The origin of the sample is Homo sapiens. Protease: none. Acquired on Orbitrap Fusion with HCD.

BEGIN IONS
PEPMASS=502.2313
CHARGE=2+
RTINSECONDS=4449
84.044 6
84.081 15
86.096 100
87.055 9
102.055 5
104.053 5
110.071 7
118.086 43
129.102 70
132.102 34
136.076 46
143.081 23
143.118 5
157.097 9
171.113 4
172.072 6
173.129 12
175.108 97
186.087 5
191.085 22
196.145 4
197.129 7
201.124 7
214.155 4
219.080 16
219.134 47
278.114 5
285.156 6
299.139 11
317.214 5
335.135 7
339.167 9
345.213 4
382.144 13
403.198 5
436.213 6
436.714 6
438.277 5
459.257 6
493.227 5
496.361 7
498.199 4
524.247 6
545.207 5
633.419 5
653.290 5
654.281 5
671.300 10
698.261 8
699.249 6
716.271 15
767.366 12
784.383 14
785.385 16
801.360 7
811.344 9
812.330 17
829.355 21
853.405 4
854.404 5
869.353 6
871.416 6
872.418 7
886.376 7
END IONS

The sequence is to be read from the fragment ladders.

Converting the precursor at m/z 502.2313 (2+) to neutral mass gives 1002.448 Da.

y series | from C-terminus | start H2O + H+ (19.018):
y1 118.086: +99.068 = V
y2 175.108: +57.022 = G
y4 345.213: +170.105 = a gap consistent with A + V, or G + L/I
y5 459.257: +114.044 = N
y7 785.385: +326.128 = perhaps Y + Y
Last y ion to whole peptide (MH+): 218.07 = a gap consistent with A + M(+15.99), or M + S

b series, reading in from the N-terminus, initial value a proton (1.007):
b2 219.080: +218.073 = a gap consistent with A + M(+15.99), or M + S
b3 382.144: +163.064 = Y
b4 545.207: +163.063 = Y
b6 716.271: +171.064 = a gap consistent with G + N
b7 829.355: +113.084 = L/I
b8 886.376: +57.021 = G
Final b -> MH+ less water: 99.07 = V

Given the precursor mass, the b ion at 716.271 and the y ion at 345.213 break bonds that are 57.02 apart: G

That gives <218.073>YYNGLGV; these steps do not settle the rest. Each L may be isoleucine.

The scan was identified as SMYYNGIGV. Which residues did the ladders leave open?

The gap of 218.073 is SM, calculated 218.073.
Its calculated mass is 1002.448 Da, and the precursor gives 1002.448.

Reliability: 99%
Interpreted peaks: 86.096 is imm(L/I) | 87.055 is imm(N) | 104.053 is imm(M) | 118.086 is y1 | 136.076 is imm(Y) | 143.118 is GI-CO internal | 157.097 is y2-H2O | 171.113 is GI internal | 172.072 is NG internal | 175.108 is y2 | 191.085 is a2 | 219.080 is b2 | 278.114 is YN internal | 285.156 is NGI internal | 335.135 is YNG internal | 345.213 is y4 | 382.144 is b3 | 459.257 is y5 | 493.227 is precursor-H2O 2+ | 498.199 is YYNG internal | 545.207 is b4 | 698.261 is b6-H2O | 699.249 is b6-NH3 | 716.271 is b6 | 785.385 is y7 | 801.360 is a7 | 811.344 is b7-H2O | 812.330 is b7-NH3 | 829.355 is b7 | 869.353 is b8-NH3 | 886.376 is b8